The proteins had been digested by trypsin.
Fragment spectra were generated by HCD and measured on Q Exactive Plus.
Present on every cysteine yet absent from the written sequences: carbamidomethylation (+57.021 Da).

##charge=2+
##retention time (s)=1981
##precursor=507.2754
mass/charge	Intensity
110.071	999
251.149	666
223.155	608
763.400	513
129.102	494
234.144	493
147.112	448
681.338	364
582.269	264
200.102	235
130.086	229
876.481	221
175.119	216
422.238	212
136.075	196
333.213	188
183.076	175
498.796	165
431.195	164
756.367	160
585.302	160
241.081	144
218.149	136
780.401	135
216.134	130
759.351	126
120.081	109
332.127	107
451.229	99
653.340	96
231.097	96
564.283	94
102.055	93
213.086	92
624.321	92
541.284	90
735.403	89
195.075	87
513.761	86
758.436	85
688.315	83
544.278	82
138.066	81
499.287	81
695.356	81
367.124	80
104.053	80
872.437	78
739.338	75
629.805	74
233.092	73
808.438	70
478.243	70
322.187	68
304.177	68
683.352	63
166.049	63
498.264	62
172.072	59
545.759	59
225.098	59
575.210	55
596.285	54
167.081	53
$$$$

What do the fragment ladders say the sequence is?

From precursor m/z 507.2754 and charge 2+, the neutral mass comes to 1012.536 Da.

y series, reading in from the C-terminus, initial value water plus a proton (19.018):
y1 147.112: +128.094 = K
y2 234.144: +87.032 = S
y3 333.213: +99.069 = V
y? 763.400: +430.187 = residues left unassigned
y? 876.481: +113.081 = L/I
Gap from the last y ion to MH+: 137.06 = H

The b series goes from the N-terminus, and its starting value is a proton (1.007):
b2 251.149: +250.142 = perhaps H + L/I (order unknown)
b3 322.187: +71.038 = A
b4 451.229: +129.042 = E
b5 582.269: +131.040 = M
b6 681.338: +99.069 = V
b7 780.401: +99.063 = V
Gap between the last b ion and the whole peptide (MH+, less water): 215.13 = perhaps K + S (order unknown)

Match: HLAEMVVSK, calculated mass 1012.538 Da. Telling L from I takes more than these masses.

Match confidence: almost certain, 99%
Explained peaks:
m/z 147.11: y1
m/z 234.14: y2
m/z 333.21: y3
m/z 763.40: y7
m/z 876.48: y8
m/z 251.15: b2
m/z 322.19: b3
m/z 451.23: b4
m/z 582.27: b5
m/z 681.34: b6
m/z 780.40: b7
m/z 129.10: y1-H2O
m/z 130.09: y1-NH3
m/z 216.13: y2-H2O
m/z 304.18: b3-H2O
m/z 223.16: a2
m/z 653.34: a6
m/z 332.13: AEM internal
m/z 431.20: AEMV internal
m/z 102.06: immonium E
m/z 104.05: immonium M
m/z 110.07: immonium H
Another precursor seems to contribute: AQMTAM[Oxidation]LAM[Oxidation]TQHR [z=3] - y1 175.12, b2 200.10, y4 541.28, y5 688.32, y6 759.35, y7 872.44